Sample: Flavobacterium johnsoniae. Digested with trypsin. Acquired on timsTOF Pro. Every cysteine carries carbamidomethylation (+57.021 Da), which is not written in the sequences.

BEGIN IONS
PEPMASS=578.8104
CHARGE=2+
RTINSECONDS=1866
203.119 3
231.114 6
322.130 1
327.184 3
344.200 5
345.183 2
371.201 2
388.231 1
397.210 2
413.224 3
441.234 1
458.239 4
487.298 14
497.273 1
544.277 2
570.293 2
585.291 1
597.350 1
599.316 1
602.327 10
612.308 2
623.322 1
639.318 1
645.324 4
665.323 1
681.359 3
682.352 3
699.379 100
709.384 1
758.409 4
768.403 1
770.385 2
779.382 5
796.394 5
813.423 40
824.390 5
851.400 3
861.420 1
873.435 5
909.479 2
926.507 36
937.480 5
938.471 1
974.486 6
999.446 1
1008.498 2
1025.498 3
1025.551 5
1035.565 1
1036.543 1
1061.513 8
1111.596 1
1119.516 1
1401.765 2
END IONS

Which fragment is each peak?
ion	m/z
y3 +NVR	388.231
y4 +V	487.298
y5 +D	602.327
y6 +P	699.379
y7 +N	813.423
y8 +L	926.507
b2 +MV	231.114
b3 +L	344.200
b4 +N	458.239
y3-NH3	371.201
y6-NH3	682.352
y7-NH3	796.394
y8-NH3	909.479
a2	203.119
prec-NH3++	570.293

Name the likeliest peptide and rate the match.
MVLNPDVNVR 0.99

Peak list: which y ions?
y3, y4, y5, y6, y7 and y8.